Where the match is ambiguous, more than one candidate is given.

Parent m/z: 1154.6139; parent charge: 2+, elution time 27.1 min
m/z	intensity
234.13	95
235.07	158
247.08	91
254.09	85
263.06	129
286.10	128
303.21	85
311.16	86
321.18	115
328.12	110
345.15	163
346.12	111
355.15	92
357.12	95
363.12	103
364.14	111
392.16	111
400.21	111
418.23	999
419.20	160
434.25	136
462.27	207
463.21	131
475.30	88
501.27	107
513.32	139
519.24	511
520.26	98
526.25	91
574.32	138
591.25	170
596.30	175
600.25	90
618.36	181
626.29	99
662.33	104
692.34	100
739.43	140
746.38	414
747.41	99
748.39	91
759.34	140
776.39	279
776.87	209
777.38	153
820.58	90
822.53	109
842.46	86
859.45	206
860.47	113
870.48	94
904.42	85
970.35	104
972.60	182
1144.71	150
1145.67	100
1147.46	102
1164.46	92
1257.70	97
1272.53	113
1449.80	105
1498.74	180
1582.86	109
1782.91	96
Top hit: KAYVEANQM[Oxidation]LGDLIKVTPSSK
Assignment confidence: almost certain, 99%
Mods: oxidation on M9 | Formula: C101H170N26O33S | Theoretical neutral mass: 2307.2144 Da | Mass error: -0.5 ppm | Explained intensity: 59% | Bonds covered: 16 of 20 | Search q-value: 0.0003 | Protein's organism: Homo sapiens | Measured neutral mass: 2307.213 Da | Order taken from the database: K1-Y3, G11-D12, S20-K21
Peaks accounted for:
234.13	95	y2
235.07	158	?
247.08	91	?
254.09	85	?
263.06	129	?
286.10	128	?
303.21	85	y3-H2O
311.16	86	?
321.18	115	y3
328.12	110	?
345.15	163	b3-H2O
346.12	111	?
355.15	92	?
357.12	95	?
363.12	103	b3
364.14	111	?
392.16	111	?
400.21	111	y4-H2O
418.23	999	y4
419.20	160	y4+i
434.25	136	a4
462.27	207	b4
463.21	131	?
475.30	88	?
501.27	107	y5-H2O
513.32	139	?
519.24	511	y5
520.26	98	y5+i
526.25	91	?
574.32	138	b5-NH3
591.25	170	b5
596.30	175	?
600.25	90	y6-H2O
618.36	181	y6
626.29	99	?
662.33	104	b6
692.34	100	?
739.43	140	?
746.38	414	y7
747.41	99	y7+i
748.39	91	?
759.34	140	b7-NH3
776.39	279	b7
776.87	209	?
777.38	153	?
820.58	90	?
822.53	109	?
842.46	86	y8-NH3
859.45	206	y8 or y16²⁺
860.47	113	?
870.48	94	?
904.42	85	b8
970.35	104	?
972.60	182	y9
1144.71	150	y11
1145.67	100	?
1147.46	102	b10-NH3
1164.46	92	b10
1257.70	97	y12
1272.53	113	?
1449.80	105	b13
1498.74	180	?
1582.86	109	?
1782.91	96	?

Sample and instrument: The analysed material came from Homo sapiens. Sample conditions: strain: HEK293A; material: cells; genotype: co-transfected NTD-RRP1B and CTD-PP1g split TurboID; treatment: biotin labeling; time: 4 h biotin labeling; extract: streptavidin affinity purification, on-bead digestion. The peptides result from digestion with trypsin. Peptides were fragmented with HCD and the spectra were recorded on LTQ Orbitrap. Expect fragment mass errors of up to 0.5 m/z.